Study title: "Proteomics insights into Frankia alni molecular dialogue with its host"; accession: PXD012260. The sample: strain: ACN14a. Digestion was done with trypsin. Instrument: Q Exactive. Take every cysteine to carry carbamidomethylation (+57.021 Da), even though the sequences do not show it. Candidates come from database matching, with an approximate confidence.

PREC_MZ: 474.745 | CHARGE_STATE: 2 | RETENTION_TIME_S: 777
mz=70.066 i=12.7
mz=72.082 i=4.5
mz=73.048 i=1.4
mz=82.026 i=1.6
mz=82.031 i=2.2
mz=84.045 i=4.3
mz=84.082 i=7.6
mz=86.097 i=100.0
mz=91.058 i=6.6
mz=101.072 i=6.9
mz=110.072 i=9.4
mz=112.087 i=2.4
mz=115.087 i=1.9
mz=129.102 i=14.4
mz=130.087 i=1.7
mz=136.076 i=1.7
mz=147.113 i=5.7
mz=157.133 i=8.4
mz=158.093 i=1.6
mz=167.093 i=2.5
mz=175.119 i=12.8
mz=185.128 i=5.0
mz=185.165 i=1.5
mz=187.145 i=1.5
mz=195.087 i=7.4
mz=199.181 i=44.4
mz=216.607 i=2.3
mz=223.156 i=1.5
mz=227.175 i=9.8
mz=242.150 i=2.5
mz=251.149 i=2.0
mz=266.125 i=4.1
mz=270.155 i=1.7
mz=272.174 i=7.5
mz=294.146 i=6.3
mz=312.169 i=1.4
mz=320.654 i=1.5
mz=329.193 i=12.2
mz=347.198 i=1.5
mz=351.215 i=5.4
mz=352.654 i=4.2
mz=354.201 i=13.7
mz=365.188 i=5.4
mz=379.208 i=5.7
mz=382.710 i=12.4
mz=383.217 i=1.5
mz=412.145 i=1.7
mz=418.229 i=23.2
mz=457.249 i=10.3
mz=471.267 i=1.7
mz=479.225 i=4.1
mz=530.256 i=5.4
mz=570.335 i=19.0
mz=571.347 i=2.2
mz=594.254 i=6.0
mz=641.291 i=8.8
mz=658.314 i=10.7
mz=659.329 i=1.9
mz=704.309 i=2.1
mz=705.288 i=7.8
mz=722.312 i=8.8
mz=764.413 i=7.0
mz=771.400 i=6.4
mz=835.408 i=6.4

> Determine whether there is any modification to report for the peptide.
Yes, the peptide has oxidation on M7.

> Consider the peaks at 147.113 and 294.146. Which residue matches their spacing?
Spacing 147.033 -> methionine (M) with oxidation, residue mass 147.035.

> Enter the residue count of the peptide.
It contains 8 residues.

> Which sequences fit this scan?
ILQDNAM[Oxidation]K (near certain)

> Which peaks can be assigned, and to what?
  147.113 y1+ +K
  294.146 y2+ +M[Oxidation]
  365.188 y3+ +A
  479.225 y4+ +N
  594.254 y5+ +D
  722.312 y6+ +Q
  835.408 y7+ +L
  227.175 b2+ +IL
  129.102 y1-H2O+
  130.087 y1-NH3+
  530.256 y5-CH4SO+
  658.314 y6-CH4SO+
  704.309 y6-H2O+
  705.288 y6-NH3+
  352.654 y6-H2O++
  771.400 y7-CH4SO+
  199.181 a2+
  84.045 Imm-Q-NH3
  84.082 Imm-K-NH3
  86.097 Imm-L/I
  101.072 Imm-Q
Likely interfering peptide: IAGHLQPGR [z=2] - y1+ 175.119, b2+ 185.128, b3+ 242.150, y3+ 329.193, b4+ 379.208, y4+ 457.249, y5+ 570.335, y7+ 764.413